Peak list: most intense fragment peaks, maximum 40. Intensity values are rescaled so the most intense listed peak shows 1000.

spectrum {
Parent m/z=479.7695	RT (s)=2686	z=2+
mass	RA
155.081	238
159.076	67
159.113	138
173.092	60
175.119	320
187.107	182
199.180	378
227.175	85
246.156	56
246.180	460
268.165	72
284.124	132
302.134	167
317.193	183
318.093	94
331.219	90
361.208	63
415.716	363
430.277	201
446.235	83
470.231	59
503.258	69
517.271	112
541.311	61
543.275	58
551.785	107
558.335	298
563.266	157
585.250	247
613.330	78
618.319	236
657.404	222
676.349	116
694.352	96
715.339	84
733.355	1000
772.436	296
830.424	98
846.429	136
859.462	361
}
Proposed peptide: VSDVQLAAR (confidence 99%)
Modifications: none
Formula: C40H71N13O14
Calculated mass: 957.5243 Da
Share of listed intensity explained: 36%
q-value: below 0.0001
Source protein: Sarcosine oxidase, alpha subunit family (SPO2345, Q5LQY7)
Location: 535-543
Species: Ruegeria pomeroyi
Stretches of unproven order: none
Annotated peaks:
159.113  a2
175.119  y1
187.107  b2
246.156  y2
284.124  b3-H2O
302.134  b3
317.193  y3
430.277  y4
541.311  y5-NH3
558.335  y5
657.404  y6
772.436  y7
859.462  y8
Apparently also in the isolation window: GAPGLSDDVK [z=2] - y2 246.180, y3 361.208, y5 563.266, y6 676.349, y8 830.424

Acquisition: Organisms in this study: Alteromonas macleodii and Ruegeria pomeroyi DSS-3. Sample conditions: strain: DSS-3; material: cells; medium: glucose + acetate. The protease here was trypsin. Recorded on Orbitrap Fusion.